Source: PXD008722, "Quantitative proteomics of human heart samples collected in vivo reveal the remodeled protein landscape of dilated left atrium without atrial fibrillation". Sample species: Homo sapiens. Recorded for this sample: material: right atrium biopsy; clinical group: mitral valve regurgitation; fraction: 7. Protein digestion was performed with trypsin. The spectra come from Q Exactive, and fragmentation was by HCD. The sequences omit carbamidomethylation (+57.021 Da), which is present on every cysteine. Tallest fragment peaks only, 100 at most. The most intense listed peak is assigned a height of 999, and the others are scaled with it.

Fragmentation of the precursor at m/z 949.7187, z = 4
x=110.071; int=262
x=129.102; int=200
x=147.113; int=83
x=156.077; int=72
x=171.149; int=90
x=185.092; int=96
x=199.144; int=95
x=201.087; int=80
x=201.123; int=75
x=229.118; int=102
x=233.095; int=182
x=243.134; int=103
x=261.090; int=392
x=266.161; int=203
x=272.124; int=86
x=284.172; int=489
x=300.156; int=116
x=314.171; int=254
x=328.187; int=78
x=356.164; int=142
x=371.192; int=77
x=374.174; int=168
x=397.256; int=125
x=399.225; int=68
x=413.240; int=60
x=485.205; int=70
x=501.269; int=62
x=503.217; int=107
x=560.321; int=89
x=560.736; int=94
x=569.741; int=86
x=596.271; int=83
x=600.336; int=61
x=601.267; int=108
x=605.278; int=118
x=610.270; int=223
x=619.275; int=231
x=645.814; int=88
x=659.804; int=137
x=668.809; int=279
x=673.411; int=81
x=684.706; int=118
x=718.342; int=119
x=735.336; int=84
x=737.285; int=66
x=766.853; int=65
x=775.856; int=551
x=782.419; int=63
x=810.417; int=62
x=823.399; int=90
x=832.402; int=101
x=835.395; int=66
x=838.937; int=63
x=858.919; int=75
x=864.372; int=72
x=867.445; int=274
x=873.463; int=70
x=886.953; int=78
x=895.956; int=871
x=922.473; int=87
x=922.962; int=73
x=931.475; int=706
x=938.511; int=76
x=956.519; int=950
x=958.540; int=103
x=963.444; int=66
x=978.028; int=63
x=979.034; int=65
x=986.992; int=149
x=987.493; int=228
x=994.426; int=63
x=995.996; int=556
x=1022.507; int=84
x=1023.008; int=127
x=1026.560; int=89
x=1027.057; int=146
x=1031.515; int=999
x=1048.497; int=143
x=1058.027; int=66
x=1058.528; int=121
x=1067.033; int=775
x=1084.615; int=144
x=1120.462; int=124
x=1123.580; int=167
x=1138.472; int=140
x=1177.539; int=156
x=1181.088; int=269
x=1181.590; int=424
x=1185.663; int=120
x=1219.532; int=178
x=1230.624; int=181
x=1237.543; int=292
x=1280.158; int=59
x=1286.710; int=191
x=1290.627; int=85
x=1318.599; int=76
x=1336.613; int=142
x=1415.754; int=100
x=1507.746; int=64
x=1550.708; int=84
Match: EMIESM[Oxidation]KEGSVVVDLAAEAGGNFETTKPGELYIHK
Probability correct: 99%
PTMs: oxidation on M6 | Molecular formula: C165H263N41O57S2 | Monoisotopic mass: 3794.8383 Da | Error: +1.9 ppm | Protein match: NAD(P) transhydrogenase, mitochondrial (NNT, Q13423) | Protein's organism: Homo sapiens | Observed mass: 3794.846 Da | Order not fixed by the main ion series: E1-M2, S5-M6, K7-E8, G9-S10, N22-F23, P28-L31
What each peak is: 110.071 (Imm-H) | 129.102 (y1-H2O+) | 147.113 (y1+) | 171.149 (int(VV-CO)) | 199.144 (int(VV)) | 201.087 (int(AE)) | 201.123 (int(DL-CO)) | 229.118 (int(DL)) | 233.095 (a2+) | 243.134 (int(IE)) | 261.090 (b2+) | 266.161 (y2-H2O+) | 272.124 (int(AAE)) | 284.172 (y2+) | 300.156 (int(DLA)) | 314.171 (int(VVD)) | 328.187 (int(VDL)) | 356.164 (b3-H2O+) | 371.192 (int(DLAA)) | 374.174 (b3+) | 397.256 (y3+) | 399.225 (int(VDLA)) | 413.240 (int(VVVD)) | 485.205 (b4-H2O+) | 503.217 (b4+) | 560.321 (y4+) | 560.736 (b10-H2O++) | 569.741 (b10++) | 610.270 (b11-H2O++) | 619.275 (b11++) | 659.804 (b12-H2O++) | 668.809 (b12++) | 718.342 (b13++) | 737.285 (b6+) | 766.853 (b14-H2O++) | 775.856 (b14++) | 823.399 (b15-H2O++) | 832.402 (b15++) | 838.937 (y14++) | 858.919 (b16-H2O++) | 867.445 (y15++) | 886.953 (y16-H2O++) | 895.956 (y16++) | 922.473 (y17-H2O++) | 922.962 (y17-NH3++) | 931.475 (y17++) | 938.511 (y8-H2O+) | 956.519 (y8+) | 986.992 (y18-H2O++) | 987.493 (y18-H2O++ iso1) | 994.426 (b8+) | 995.996 (y18++) | 1022.507 (y19-H2O++) | 1023.008 (y19-NH3++) | 1031.515 (y19++) | 1058.027 (y20-H2O++) | 1058.528 (y20-NH3++) | 1067.033 (y20++) | 1084.615 (y9+) | 1120.462 (b10-H2O+) | 1123.580 (y21++) | 1138.472 (b10+) | 1181.088 (y22++) | 1181.590 (y22++ iso1) | 1185.663 (y10+) | 1219.532 (b11-H2O+) | 1230.624 (y23++) | 1237.543 (b11+) | 1280.158 (y24++) | 1286.710 (y11+) | 1318.599 (b12-H2O+) | 1336.613 (b12+) | 1415.754 (y12+) | 1550.708 (b14+)